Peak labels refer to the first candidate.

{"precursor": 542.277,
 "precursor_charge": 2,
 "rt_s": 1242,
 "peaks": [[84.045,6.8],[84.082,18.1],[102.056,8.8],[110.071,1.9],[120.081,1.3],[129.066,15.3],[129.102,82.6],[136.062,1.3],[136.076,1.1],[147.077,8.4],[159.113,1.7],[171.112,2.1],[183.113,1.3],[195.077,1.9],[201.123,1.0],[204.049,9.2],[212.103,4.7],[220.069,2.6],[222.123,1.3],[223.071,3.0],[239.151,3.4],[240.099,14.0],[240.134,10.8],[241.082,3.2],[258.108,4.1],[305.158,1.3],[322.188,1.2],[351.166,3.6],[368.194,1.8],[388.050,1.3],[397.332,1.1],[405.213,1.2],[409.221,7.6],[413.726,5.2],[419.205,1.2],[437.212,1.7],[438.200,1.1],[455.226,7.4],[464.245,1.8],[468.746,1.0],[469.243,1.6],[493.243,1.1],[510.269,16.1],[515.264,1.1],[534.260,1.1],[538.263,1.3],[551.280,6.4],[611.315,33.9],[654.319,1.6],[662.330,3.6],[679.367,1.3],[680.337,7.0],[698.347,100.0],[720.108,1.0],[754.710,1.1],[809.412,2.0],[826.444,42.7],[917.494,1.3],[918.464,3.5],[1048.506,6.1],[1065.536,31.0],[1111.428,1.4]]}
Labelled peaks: 322.19: y2, 409.22: y3, 510.27: y4, 611.32: y5, 698.35: y6, 826.44: y7, 413.73: y7 2+, 258.11: b2, 918.46: b8, 305.16: y2-NH3, 493.24: y4-NH3, 680.34: y6-H2O, 809.41: y7-NH3, 405.21: y7-NH3 2+, 468.75: y8-H2O 2+, 469.24: y8-NH3 2+, 240.10: b2-H2O, 241.08: b2-NH3, 368.19: b3-H2O, 455.23: b4-H2O, 102.06: a1, 84.05: immonium E-H2O, 84.08: immonium K-NH3, 120.08: immonium F
Possible peptides:
  EQKSTTSRF (very high)
Molecular formula: C45H74N14O17; Calculated monoisotopic mass: 1082.5356 Da; Intensity explained: 57%; Backbone bonds with an ion: 7 of 8; From protein: Protein FAM204A (FAM204A, Q9H8W3); Observed mass: 1082.539 Da; Residues the ladder does not order: E1-Q2

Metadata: The biological material was derived from Homo sapiens. The sample: extract: MHC class I immunoprecipitated peptides. Enzyme field: none; sample not digested. Acquired on orbitrap.